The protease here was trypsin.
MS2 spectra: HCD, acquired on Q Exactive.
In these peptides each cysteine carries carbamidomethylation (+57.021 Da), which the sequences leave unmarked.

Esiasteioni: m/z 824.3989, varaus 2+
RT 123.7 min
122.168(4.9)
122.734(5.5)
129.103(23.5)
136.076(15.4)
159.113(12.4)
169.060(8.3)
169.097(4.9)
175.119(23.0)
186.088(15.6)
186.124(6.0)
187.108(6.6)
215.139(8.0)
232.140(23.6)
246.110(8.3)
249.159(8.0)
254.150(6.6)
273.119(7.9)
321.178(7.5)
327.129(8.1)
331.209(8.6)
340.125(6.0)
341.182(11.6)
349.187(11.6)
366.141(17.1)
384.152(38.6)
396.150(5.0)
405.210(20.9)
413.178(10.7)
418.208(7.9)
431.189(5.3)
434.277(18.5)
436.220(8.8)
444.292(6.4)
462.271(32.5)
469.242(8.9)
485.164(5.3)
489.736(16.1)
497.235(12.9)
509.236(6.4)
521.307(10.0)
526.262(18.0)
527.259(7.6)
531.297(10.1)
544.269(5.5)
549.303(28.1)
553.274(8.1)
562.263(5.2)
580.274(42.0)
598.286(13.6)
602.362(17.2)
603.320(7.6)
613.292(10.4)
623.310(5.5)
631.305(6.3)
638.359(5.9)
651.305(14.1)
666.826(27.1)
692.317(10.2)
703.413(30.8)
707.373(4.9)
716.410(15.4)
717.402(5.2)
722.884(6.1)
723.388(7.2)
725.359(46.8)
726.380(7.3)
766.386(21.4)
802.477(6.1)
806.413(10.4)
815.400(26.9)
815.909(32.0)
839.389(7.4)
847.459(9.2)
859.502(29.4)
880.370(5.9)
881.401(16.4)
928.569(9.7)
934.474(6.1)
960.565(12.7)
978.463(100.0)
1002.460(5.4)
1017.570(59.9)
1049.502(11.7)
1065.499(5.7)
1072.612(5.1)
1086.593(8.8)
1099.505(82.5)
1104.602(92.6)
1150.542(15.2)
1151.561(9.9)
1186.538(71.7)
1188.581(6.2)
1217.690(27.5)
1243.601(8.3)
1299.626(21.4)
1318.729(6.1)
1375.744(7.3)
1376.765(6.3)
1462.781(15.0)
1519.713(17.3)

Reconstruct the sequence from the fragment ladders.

For precursor m/z 824.3989 and charge 2+: neutral mass 1646.783 Da.

The y series is read from the C-terminus and starts from water plus a proton (19.018):
y1 175.119: +156.101 = R
y3 405.210: +230.091 = perhaps E + T, or M + V (order unknown)
y? 692.317: +287.107 = perhaps T + W (order unknown)
y? 839.389: +147.072 = F
y? 1002.460: +163.071 = Y
y? 1099.505: +97.045 = P
y? 1186.538: +87.033 = S
y? 1299.626: +113.088 = L/I
y? 1519.713: +220.087 = perhaps G + Y (order unknown)
From the last y ion to the intact peptide (MH+): 128.08 = K

In the b series, reading runs from the N-terminus and begins at a proton (1.007):
b2 186.124: +185.117 = perhaps G + K (order unknown)
b3 349.187: +163.063 = Y
b4 462.271: +113.084 = L/I
b5 549.303: +87.032 = S
b? 1243.601: +694.298 = residues left unassigned
Interval from the last b ion to the full peptide (MH+ less H2O): 386.18 = residues left unassigned

Across the two ladders, b 186.124 to the complement of y 1519.713: 57.04 = G

Partial sequence: KGYLSPYF<287.107><230.091>R. I and L are not distinguished.

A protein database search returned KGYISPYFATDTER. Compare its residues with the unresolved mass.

ATD accounts for the 287.107 gap (calc. 287.112).
TE accounts for the 230.091 gap (calc. 230.090).
Its calculated mass is 1646.794 Da, and the precursor gives 1646.783.

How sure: 0.90
Explained peaks: 1099.51 = y9, 1186.54 = y10, 580.27 = PYFAT internal, 462.27 = b4, 815.91 = precursor-H2O++ M+1, 549.30 = b5, 815.40 = precursor-H2O++, 175.12 = y1, 1299.63 = y11, 405.21 = y3, 434.28 = a4, 1519.71 = y13, 136.08 = immonium Y, 349.19 = b3, 613.29 = b11-H2O++, 692.32 = y6, 531.30 = b5-H2O, 521.31 = a5, 1243.60 = b11, 839.39 = y7, 186.12 = b2, 1002.46 = y8, 169.10 = b2-NH3